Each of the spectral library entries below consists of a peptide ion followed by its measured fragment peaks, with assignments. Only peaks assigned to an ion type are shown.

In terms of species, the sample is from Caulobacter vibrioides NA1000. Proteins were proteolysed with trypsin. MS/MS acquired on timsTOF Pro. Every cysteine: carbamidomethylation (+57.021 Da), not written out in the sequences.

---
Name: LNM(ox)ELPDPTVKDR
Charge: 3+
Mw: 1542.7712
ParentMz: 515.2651
mz: [927.492,830.436,812.350,715.407,698.374,697.395,618.361,553.296,520.791,517.311,509.266,504.220,487.189,464.245,411.188,391.131,390.168,358.212,326.170]
intensity: [1.000,0.094,0.096,0.371,0.092,0.100,0.290,0.171,0.098,0.254,0.106,0.194,0.190,0.306,0.133,0.173,0.238,0.369,0.106]
ann: ["y8","y7","b7-NH3","y6","y6-NH3","y6-H2O","y5","b5-CH4SO","y9^2","y4","p-H2O^3","b4","b4-NH3","y8^2","int(PDPT)","int(NM(ox)E)","int(M(ox)EL)","y6^2","int(LPD)"]
Estimated confidence: 0.99

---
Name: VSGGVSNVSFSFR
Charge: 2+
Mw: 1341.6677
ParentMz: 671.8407
mz: [1243.616,1156.583,1099.548,943.465,856.427,742.390,700.371,662.831,643.318,613.794,601.291,584.265,578.789,570.282,556.288,409.218,400.218,388.183,372.224,358.172,301.152,273.157]
intensity: [0.312,0.322,0.057,0.927,0.374,0.332,0.029,0.066,1.000,0.081,0.129,0.117,0.063,0.039,0.269,0.109,0.031,0.046,0.291,0.045,0.380,0.161]
ann: ["y12","y11","y10","y8","y7","y6","b8","p-H2O^2","y5","y12-NH3^2","b7","b7-NH3","y11^2","y11-NH3^2","y4","y3","b5","int(SNVS)","a5","int(GVSN)","b4","a4"]
Estimated confidence: 0.99

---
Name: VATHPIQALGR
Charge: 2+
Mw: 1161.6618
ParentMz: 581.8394
mz: [1162.673,1063.603,992.565,974.552,931.541,891.517,818.450,754.457,657.404,544.319,416.260,409.218,391.208,381.225,310.152]
intensity: [0.934,0.085,0.113,0.011,0.014,0.180,0.016,1.000,0.063,0.054,0.044,0.110,0.076,0.099,0.016]
ann: ["p","y10","y9","y9-H2O","b9","y8","b8","y7","y6","y5","y4","b4","b4-H2O","a4","int(ATH)"]
Estimated confidence: 0.99

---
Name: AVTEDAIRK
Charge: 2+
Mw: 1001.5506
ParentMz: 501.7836
mz: [1002.563,913.518,832.454,815.430,731.404,602.363,585.339,584.353,492.770,487.336,470.309,466.268,457.257,416.727,416.296,407.723,301.683,286.187]
intensity: [0.576,0.031,1.000,0.097,0.332,0.506,0.041,0.051,0.038,0.234,0.102,0.040,0.044,0.193,0.117,0.037,0.049,0.048]
ann: ["p","y8-H2O","y7","y7-NH3","y6","y5","y5-NH3","y5-H2O","p-H2O^2","y4","y4-NH3","y8^2","y8-H2O^2","y7^2","y3","y7-H2O^2","y5^2","y2-NH3"]
Estimated confidence: 0.99

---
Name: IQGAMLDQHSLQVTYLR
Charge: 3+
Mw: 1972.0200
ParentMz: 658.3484
mz: [1973.038,1859.942,1842.924,1731.885,1713.876,1674.864,1603.825,1586.818,1472.786,1359.708,1342.677,1244.681,1226.655,1116.617,1064.491,979.555,892.529,779.440,762.412,671.344,651.383,622.842,613.831,552.313,488.218,466.243,451.267,373.189,370.212,360.162,299.172,288.206,242.150,225.121]
intensity: [0.064,0.160,0.391,1.000,0.097,0.082,0.158,0.015,0.116,0.104,0.041,0.044,0.113,0.138,0.021,0.134,0.059,0.084,0.021,0.032,0.096,0.029,0.054,0.138,0.017,0.019,0.030,0.016,0.016,0.014,0.036,0.018,0.032,0.017]
ann: ["p","y16","y16-NH3","y15","y15-H2O","y14","y13","y13-NH3","y12","y11","y11-NH3","y10","y10-H2O","y9","b10-NH3","y8","y7","y6","y6-NH3","y11-H2O^2","y5","y10^2","y10-H2O^2","y4","int(MLDQ)","int(QHSL)","y3","int(GAML)","b4","int(MLD)","b3","y2","b2","b2-NH3"]
Estimated confidence: 0.99